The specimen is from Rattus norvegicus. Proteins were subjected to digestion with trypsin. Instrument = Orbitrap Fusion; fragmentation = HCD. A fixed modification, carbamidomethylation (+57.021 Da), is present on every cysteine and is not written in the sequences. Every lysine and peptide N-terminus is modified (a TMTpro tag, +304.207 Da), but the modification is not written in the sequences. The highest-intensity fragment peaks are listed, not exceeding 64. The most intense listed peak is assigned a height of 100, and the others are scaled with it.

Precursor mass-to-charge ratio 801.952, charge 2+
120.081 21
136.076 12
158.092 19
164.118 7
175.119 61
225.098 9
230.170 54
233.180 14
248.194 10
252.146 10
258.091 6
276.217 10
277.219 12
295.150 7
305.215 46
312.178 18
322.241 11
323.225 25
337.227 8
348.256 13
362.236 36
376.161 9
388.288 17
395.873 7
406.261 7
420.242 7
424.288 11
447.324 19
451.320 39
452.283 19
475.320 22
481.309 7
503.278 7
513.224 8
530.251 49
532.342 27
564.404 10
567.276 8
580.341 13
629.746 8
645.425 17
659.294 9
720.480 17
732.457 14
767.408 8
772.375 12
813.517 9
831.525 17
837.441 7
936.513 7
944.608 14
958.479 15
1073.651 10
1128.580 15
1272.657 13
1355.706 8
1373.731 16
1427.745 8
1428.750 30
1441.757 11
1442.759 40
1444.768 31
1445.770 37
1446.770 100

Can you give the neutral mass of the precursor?
Take the m/z, subtract 1.00728, multiply what remains by 2, and you get 1601.889 Da.

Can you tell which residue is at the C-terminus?
Residue: arginine (R).

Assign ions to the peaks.
158.092: y1-NH3; 175.119: y1; 295.150: y2-NH3; 305.215: cleaved tag; 312.178: y2; 362.236: b1; 447.324: a2; 475.320: b2; 513.224: y4-NH3; 530.251: y4; 532.342: b3; 645.425: b4; 659.294: y5; 732.457: b5; 772.375: y6; 813.517: b6-H2O; 831.525: b6; 944.608: b7; 958.479: y8; 1073.651: b8; 1128.580: y10

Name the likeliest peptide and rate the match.
GLGISVLEMSHR
ID confidence: 0.99